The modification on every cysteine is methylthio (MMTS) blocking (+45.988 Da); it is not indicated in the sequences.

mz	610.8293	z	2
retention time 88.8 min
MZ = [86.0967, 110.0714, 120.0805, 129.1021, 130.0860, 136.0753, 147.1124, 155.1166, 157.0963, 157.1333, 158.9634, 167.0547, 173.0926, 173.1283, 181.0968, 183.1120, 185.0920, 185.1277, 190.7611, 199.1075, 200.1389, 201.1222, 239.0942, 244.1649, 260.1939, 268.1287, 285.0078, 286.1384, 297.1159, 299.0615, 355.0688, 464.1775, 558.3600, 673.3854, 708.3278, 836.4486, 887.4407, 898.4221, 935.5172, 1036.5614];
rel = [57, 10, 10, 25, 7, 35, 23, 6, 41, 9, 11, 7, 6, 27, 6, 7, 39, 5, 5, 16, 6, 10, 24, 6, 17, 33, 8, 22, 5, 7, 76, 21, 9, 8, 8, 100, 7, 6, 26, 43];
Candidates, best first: {"SPTVYDNAILK": 0.99}
Elemental formula: C55H89N13O18
Precursor mass error: -0.7 ppm
Protein match: Phosphoribosylformylglycinamidine synthase (ADE6, P38972)
Residues: 898-908
Species: Saccharomyces cerevisiae
Residues the ladder does not order: S1-P2, N7-I9
Fragment ions:
immonium L/I: 86.10
y1-18: 129.10
y1-17: 130.09
immonium Y: 136.08
y1: 147.11
a2: 157.10
internal AI-28: 157.13
internal TV-28: 173.13
internal PT-18: 181.10
internal TV-18: 183.11
b2: 185.09
internal AI: 185.13
internal PT: 199.11
internal TV: 201.12
y2: 260.19
b3-18: 268.13
b3: 286.14
internal YDNA: 464.18
y5: 558.36
y6: 673.39
y7: 836.45
y8: 935.52
y9: 1036.56

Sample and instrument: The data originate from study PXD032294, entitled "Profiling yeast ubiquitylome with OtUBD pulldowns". The analysed material came from Saccharomyces cerevisiae. The sample: material: whole cell lysate, affinity pulldown eluate; medium: YPD; time: mid-exponential phase. Cleaved with trypsin. Acquisition was done on Q Exactive.